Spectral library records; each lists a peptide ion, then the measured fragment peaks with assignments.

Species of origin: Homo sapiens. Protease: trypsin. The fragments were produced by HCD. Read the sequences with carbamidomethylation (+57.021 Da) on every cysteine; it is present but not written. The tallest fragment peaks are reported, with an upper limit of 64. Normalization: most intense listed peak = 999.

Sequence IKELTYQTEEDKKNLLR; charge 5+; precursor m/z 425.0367
129.102[955]; 130.086[64]; 136.075[999] (Y immonium); 140.070[76]; 147.112[108];
173.092[69]; 173.128[128]; 175.118[294] (y1); 181.096[89]; 185.091[113];
187.144[104] (internal LT-CO); 195.077[65]; 203.102[89] (internal TE-CO); 213.087[68] (internal TE-H2O); 215.138[73] (internal LT);
226.118[79]; 228.662[74]; 231.096[73] (internal TE); 237.123[158]; 240.134[110] (internal KE-H2O);
242.185[70] (b2); 244.092[63]; 244.129[59] (internal DK); 256.675[79]; 258.145[67] (internal KE);
270.180[76]; 288.203[137] (y2); 292.129[62] (internal YQ); 294.180[103]; 322.216[57] (y5(2+));
343.232[72] (a3); 351.712[88]; 353.219[60] (b3-H2O); 371.228[112] (b3); 377.750[88] (y6-NH3(2+));
386.262[384] (y6(2+)); 399.224[64]; 401.286[157] (y3); 409.893[76]; 415.896[87] (y10(3+));
427.255[60]; 442.746[63]; 443.775[152] (y7(2+)); 452.579[179]; 453.242[118];
454.263[129]; 472.275[144] (internal KELT); 499.291[185] (y8-H2O(2+)); 508.296[212] (y8(2+)); 515.328[428] (y4);
555.264[59]; 563.813[217] (y9-H2O(2+)); 572.818[208] (y9(2+)); 583.331[62]; 585.360[67] (b5);
623.341[321] (y10(2+)); 643.422[247] (y5); 648.390[109]; 669.853[127]; 678.369[57] (y11-H2O(2+));
678.858[241] (y11-NH3(2+)); 771.516[101] (y6); 880.442[70]; 886.556[62]
Estimated confidence: good, 95%